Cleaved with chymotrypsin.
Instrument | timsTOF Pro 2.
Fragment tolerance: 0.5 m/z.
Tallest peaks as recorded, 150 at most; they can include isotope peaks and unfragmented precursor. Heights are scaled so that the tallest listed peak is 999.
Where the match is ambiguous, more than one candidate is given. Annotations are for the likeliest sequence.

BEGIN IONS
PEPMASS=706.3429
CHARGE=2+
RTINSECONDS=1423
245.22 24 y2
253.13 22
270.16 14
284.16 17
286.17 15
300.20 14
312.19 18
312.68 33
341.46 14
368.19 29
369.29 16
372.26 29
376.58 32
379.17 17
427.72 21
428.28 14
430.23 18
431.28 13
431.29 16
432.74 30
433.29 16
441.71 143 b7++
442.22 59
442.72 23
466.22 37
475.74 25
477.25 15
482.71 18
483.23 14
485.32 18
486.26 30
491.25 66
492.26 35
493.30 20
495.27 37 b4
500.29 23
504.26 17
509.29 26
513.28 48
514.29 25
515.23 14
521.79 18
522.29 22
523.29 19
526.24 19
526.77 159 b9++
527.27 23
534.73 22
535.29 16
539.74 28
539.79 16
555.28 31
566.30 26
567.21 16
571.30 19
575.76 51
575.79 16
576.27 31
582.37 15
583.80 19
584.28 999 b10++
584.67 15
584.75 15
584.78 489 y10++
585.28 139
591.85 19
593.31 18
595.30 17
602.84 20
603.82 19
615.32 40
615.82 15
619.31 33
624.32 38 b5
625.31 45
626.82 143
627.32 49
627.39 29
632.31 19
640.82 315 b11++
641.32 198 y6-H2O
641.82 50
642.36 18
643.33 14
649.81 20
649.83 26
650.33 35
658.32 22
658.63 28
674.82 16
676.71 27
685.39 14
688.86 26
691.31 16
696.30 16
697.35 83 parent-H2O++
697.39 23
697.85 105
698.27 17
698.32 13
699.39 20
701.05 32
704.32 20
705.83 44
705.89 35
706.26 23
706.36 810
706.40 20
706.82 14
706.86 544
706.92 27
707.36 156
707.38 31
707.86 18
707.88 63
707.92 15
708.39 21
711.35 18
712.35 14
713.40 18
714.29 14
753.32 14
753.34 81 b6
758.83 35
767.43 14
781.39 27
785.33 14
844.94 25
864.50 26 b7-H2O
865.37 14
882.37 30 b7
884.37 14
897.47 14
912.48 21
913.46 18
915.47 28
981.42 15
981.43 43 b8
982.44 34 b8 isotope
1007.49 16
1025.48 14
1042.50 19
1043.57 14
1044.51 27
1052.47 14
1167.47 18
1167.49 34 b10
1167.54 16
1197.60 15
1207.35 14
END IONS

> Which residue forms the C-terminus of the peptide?
L/I, that is, leucine or isoleucine.

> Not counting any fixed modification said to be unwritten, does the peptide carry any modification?
No reportable modification.

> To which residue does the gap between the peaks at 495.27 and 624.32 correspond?
Here the gap is 129.05, a match for glutamate (E) with its residue mass of 129.04.

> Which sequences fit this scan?
RSNHEEEVADLL [almost certain, 99%]

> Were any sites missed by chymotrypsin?
The count is 1, after L11.

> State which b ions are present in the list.
b4, b5, b6, b7, b8, b9, b10 and b11.

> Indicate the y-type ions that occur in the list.
y2 and y10.

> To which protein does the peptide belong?
Neurofilament medium polypeptide (NEFM, P07197), residues 235 to 246.